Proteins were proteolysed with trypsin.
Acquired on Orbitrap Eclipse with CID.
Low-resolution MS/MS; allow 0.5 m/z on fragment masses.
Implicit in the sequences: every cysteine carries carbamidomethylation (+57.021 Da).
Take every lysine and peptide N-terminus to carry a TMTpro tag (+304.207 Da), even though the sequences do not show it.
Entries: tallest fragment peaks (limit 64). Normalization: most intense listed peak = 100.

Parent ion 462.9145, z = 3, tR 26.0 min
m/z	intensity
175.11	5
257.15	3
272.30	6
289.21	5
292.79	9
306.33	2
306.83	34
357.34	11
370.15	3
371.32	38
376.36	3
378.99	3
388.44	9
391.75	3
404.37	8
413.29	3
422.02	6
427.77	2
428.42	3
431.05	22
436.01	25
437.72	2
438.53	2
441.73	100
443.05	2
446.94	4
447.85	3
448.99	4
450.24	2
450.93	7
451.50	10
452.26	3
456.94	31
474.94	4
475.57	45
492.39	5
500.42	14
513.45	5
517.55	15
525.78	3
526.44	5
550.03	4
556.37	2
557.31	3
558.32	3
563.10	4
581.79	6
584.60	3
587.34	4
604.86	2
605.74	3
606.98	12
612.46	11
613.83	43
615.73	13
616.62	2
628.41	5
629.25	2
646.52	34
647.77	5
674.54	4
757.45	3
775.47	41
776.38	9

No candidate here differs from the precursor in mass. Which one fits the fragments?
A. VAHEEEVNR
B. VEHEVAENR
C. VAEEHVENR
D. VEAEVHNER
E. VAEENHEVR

A, which is VAHEEEVNR. b and y ions that find a matching peak: 17 for A, 8 for B, 11 for C, 6 for D and 8 for E.

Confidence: 99%
Fragment assignments: b2+ 475.57; y6+ 775.47; b4++ 371.32; b3++ 306.83; y5+ 646.52; y7++ 456.94; b5++ 436.01; y4+ 517.55; b6++ or y4-NH3+ 500.42; b8++ 606.98; b3+ 612.46; y3+ 388.44; y6+ isotope 776.38; b1+ 404.37; y2+ 289.21; a3+ 584.60